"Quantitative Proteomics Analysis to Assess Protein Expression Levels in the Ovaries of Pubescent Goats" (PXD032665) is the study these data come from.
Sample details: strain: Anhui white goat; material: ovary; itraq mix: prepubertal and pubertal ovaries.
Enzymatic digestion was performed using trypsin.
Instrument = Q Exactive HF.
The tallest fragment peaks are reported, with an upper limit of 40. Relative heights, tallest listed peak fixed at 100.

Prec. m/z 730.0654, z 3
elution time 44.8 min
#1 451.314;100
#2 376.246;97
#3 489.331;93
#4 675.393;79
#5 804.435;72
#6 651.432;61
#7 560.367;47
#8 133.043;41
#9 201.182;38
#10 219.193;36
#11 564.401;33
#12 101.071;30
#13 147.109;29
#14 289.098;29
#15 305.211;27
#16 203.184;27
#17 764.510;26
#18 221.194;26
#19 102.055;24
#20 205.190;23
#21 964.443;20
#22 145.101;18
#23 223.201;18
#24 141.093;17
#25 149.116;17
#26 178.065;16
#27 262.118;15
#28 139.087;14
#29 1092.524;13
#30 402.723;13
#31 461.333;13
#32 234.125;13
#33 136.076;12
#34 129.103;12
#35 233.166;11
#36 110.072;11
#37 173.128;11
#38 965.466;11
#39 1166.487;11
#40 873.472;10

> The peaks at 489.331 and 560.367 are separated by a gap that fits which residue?
Observed difference: 71.036. Matching residue: alanine (A). Residue mass: 71.037.

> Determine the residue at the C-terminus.
Residue: lysine (K).

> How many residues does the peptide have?
Number of residues: 14.

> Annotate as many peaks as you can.
451.31 is y1 +K[iTRAQ8plex], 564.40 is y2 +I, 651.43 is y3 +S, 764.51 is y4 +I, 376.25 is b1 +[iTRAQ8plex]-A, 489.33 is b2 +I, 560.37 is b3 +A, 675.39 is b4 +N[Deamidated], 804.44 is b5 +E, 1092.52 is b7 +C[Carbamidomethyl]Q, 461.33 is a2, 262.12 is int(NF), 101.07 is Q immonium, 102.06 is E immonium, 133.04 is C(cam) immonium, 305.21 is tag ion

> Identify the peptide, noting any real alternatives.
[iTRAQ8plex]-AIAN[Deamidated]EC[Carbamidomethyl]QANFISIK[iTRAQ8plex] (high, 99%)

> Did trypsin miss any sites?
No missed cleavages.

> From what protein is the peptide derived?
Transitional endoplasmic reticulum ATPase (A0A8C2QVM3), residues 1115 to 1128; number of other genes with the same peptide: 6.

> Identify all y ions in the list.
y1, y2, y3 and y4.